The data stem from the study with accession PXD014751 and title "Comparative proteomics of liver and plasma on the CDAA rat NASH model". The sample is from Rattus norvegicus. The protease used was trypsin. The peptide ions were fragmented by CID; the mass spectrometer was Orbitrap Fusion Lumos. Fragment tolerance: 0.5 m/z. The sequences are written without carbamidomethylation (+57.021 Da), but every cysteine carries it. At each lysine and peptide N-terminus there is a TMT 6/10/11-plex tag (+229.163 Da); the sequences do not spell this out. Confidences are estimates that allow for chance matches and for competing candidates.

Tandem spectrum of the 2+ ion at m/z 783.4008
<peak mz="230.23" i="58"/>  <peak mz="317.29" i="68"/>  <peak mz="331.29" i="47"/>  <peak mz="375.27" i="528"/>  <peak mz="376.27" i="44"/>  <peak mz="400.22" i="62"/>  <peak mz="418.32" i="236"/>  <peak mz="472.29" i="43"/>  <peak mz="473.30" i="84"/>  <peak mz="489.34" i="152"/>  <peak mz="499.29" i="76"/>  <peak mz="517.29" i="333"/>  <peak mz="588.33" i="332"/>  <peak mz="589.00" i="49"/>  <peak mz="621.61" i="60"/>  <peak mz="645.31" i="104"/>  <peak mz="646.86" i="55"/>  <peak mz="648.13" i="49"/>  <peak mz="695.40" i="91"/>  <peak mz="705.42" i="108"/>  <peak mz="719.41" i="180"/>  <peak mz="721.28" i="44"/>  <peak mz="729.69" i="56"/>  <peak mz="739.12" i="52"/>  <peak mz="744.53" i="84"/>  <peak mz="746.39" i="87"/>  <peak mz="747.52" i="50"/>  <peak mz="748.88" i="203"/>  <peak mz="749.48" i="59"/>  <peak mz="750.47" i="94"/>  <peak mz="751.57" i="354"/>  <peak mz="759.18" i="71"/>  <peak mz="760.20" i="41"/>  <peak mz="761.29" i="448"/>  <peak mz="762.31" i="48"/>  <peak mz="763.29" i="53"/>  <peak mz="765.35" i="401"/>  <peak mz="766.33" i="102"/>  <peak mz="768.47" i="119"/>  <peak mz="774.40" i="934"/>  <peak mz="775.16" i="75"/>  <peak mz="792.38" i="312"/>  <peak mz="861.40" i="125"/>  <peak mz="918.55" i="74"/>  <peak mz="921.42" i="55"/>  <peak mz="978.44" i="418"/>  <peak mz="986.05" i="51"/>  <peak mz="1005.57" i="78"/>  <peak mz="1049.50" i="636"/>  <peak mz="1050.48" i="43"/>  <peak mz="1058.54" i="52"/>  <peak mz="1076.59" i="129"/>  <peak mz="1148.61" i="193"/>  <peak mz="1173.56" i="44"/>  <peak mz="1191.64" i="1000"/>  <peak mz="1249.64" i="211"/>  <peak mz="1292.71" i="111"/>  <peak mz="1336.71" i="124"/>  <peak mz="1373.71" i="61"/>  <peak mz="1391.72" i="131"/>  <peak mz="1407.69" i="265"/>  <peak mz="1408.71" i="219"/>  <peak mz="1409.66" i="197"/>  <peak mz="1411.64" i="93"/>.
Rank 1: STVAGESGSADTVR - confident, 99%
Formula: C60[13C]4H109N18[15N]O26 | Error: -1.6 ppm | Explained intensity: 55% | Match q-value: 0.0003 | Observed mass: 1564.787 Da | Peptide ends: one end was not made by the enzyme
Annotation:
1191.64 b_11
1049.50 y_11
375.27 y_3
978.44 y_10
517.29 b_3
588.33 b_4
792.38 y_8
418.32 b_2
1249.64 y_13
1148.61 y_12
489.34 a_3
1391.72 b_13
1076.59 b_10
861.40 b_7
1292.71 b_12
705.42 y_7
645.31 b_5
746.39 a_6
473.30 y_4-NH3
1005.57 b_9
499.29 b_3-H2O
918.55 b_8
317.29 b_1
400.22 b_2-H2O
1373.71 b_13-H2O
921.42 y_9
1058.54 b_10-H2O
376.27 y_3 isotope
1173.56 b_11-H2O
472.29 y_4-H2O
1050.48 y_11 isotope